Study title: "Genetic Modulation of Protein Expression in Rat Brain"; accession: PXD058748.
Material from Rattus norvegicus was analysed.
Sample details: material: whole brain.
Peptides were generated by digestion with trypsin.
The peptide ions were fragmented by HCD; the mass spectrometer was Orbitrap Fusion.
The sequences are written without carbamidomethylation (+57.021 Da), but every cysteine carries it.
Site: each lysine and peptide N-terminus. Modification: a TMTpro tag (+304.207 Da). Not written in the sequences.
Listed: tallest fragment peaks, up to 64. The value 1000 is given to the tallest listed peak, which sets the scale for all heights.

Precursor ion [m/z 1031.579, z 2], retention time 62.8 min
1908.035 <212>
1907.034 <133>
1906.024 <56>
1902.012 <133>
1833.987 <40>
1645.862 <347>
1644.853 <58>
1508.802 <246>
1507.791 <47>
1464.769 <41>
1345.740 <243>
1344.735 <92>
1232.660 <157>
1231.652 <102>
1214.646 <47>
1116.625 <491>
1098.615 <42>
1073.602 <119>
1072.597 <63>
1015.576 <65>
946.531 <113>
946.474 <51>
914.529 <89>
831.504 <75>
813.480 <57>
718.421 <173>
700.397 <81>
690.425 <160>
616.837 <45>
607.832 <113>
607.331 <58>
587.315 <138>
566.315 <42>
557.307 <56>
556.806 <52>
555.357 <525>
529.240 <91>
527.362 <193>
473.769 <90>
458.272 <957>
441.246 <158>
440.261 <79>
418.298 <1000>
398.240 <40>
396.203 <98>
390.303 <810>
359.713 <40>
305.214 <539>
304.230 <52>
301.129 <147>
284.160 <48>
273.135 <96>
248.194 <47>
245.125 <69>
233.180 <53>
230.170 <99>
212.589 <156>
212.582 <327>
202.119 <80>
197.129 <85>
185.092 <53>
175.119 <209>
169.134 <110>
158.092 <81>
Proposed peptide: IHYLDTTTLIEPVSR
Probability correct: 99%
Mods: only the fixed ones
Intensity explained: 68%
Backbone bonds with an ion: 12 of 14
Protein match: Adapter molecule crk (Crk, Q63768)
Protein positions: 106-120
Species: Rattus norvegicus
Observed mass: 2061.143 Da
Assignments: 175.119 is y1; 458.272 is y4; 587.315 is y5; 700.397 is y6; 813.480 is y7; 914.529 is y8; 1015.576 is y9; 1116.625 is y10; 1231.652 is y11; 1344.735 is y12; 1507.791 is y13; 1644.853 is y14; 418.298 is b1; 555.357 is b2; 718.421 is b3; 831.504 is b4; 946.531 is b5; 158.092 is y1-NH3; 245.125 is y2-NH3; 440.261 is y4-H2O; 441.246 is y4-NH3; 398.240 is y7-H2O^2+; 1098.615 is y10-H2O; 390.303 is a1; 527.362 is a2; 690.425 is a3; 169.134 is PV-CO internal; 197.129 is PV internal; 273.135 is HY-CO internal; 284.160 is PVS internal; 301.129 is HY internal; 529.240 is HYLD internal; 305.214 is whole tag